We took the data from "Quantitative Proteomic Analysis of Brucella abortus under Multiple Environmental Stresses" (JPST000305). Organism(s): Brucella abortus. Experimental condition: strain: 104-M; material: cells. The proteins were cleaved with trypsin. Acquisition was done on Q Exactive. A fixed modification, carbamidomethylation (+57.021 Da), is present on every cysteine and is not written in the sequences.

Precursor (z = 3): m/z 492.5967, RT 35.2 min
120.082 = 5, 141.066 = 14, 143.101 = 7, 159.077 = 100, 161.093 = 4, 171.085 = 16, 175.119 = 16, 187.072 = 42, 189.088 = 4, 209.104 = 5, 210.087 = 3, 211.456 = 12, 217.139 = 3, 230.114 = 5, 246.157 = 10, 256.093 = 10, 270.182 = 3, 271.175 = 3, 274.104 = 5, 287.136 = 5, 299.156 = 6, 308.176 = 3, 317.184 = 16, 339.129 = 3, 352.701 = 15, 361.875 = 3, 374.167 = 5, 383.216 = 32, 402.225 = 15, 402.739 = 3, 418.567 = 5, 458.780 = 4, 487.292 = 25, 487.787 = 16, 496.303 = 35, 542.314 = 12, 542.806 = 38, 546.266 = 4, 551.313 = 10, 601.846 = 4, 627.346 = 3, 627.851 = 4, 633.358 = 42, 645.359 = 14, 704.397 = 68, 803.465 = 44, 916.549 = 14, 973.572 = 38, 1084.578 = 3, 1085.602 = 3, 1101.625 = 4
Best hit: DASTQGLVAHLHAR
Match confidence: 0.99
Alternative assignments: -
Mods: none
Chemical formula: C62H102N22O20
Calculated mass: 1474.7641 Da
Mass error: +2.8 ppm
Bonds covered: 12 of 13
Protein match: Glucose-6-phosphate isomerase (pgi, Q57F73)
Position in protein: 533-546
Neutral mass: 1474.768 Da
Stretches of unproven order: D1-A2
Peak assignments: 175.119 is y1 +R, 246.157 is y2 +A, 383.216 is y3 +H, 496.303 is y4 +L, 633.358 is y5 +H, 317.184 is y5^2+, 704.397 is y6 +A, 352.701 is y6^2+, 803.465 is y7 +V, 916.549 is y8 +L, 458.780 is y8^2+, 973.572 is y9 +G, 487.292 is y9^2+, 1101.625 is y10 +Q, 551.313 is y10^2+, 601.846 is y11^2+ +T, 645.359 is y12^2+ +S, 187.072 is b2 +DA, 274.104 is b3 +S, 542.806 is y10-17^2+, 256.093 is b3-18, 159.077 is a2, 161.093 is int(ST-28), 189.088 is int(ST), 209.104 is int(AH), 230.114 is int(TQ), 270.182 is int(GLV), 287.136 is int(TQG), 374.167 is int(STQG)